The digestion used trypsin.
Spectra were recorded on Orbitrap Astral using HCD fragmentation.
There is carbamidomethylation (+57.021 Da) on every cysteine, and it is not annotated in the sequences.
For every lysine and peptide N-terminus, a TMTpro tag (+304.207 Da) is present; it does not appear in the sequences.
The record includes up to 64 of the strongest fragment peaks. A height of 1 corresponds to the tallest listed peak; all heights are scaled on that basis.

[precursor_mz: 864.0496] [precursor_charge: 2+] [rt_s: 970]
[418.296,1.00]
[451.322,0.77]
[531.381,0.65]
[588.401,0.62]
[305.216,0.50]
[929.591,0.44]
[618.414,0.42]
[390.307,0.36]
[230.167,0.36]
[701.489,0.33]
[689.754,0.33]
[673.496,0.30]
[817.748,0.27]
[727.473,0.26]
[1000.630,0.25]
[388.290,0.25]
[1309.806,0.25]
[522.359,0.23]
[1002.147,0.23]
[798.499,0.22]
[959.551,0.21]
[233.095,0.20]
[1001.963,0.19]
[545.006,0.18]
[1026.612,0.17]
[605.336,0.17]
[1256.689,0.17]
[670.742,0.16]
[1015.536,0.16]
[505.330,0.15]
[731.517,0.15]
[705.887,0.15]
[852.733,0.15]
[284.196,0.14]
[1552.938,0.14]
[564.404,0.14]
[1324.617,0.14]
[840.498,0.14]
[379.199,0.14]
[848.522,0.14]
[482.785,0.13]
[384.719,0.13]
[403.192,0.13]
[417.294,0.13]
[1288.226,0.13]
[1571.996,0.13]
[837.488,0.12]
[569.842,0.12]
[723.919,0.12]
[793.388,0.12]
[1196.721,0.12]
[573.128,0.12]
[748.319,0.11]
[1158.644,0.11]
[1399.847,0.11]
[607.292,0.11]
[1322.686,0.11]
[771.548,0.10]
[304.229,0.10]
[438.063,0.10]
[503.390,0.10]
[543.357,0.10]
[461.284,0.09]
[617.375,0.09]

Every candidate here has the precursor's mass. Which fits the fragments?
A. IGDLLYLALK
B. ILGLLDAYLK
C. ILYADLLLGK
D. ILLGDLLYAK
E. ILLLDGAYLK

B = ILGLLDAYLK.

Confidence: 0.99
Peak assignments: y1 at 451.32 | y2 at 564.40 | y3 at 727.47 | y4 at 798.50 | y6 at 1026.61 | y8 at 1196.72 | y9 at 1309.81 | b1 at 418.30 | b2 at 531.38 | b3 at 588.40 | b4 at 701.49 | b6 at 929.59 | b7 at 1000.63 | a1 at 390.31 | a2 at 503.39 | a4 at 673.50 | internal-LGL at 284.20